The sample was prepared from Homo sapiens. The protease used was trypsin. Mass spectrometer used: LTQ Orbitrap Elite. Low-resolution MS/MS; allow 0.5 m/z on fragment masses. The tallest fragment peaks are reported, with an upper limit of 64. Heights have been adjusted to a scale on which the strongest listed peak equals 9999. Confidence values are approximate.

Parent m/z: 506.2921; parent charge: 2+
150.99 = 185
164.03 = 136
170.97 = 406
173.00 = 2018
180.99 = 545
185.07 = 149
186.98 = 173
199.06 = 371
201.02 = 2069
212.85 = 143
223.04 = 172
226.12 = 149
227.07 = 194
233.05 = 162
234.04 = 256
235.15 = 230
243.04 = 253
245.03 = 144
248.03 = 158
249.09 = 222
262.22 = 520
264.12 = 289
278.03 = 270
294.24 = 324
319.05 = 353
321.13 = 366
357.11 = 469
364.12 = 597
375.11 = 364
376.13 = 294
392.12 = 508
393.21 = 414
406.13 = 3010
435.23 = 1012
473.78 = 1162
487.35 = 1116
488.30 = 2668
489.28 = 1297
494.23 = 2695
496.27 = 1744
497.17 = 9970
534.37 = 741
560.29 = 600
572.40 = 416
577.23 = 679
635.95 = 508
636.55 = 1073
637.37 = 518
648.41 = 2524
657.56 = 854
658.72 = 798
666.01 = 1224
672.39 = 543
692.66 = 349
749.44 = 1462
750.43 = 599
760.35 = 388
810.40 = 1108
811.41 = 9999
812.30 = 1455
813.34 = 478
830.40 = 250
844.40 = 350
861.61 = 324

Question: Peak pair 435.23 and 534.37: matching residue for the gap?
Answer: Gap 99.14: valine (V), residue mass 99.07.

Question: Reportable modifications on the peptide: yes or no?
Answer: Yes. Modification entry: a SILAC label on K9.

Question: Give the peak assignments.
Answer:
173.00	a2
201.02	b2
264.12	y2
321.13	y3
364.12	b3
406.13	y7²⁺
435.23	y4
497.17	p-H2O²⁺
534.37	y5
560.29	b5-NH3
577.23	b5
648.41	y6
811.41	y7
812.30	y7 13C
844.40	b8-NH3

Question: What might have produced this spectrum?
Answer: SLYNVNGLK(+4.03)
Conf.: high, 99%

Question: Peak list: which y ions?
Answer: y2, y3, y4, y5, y6 and y7.

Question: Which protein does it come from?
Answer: Aspartyl/asparaginyl beta-hydroxylase (ASPH, Q12797), residues 563 to 571.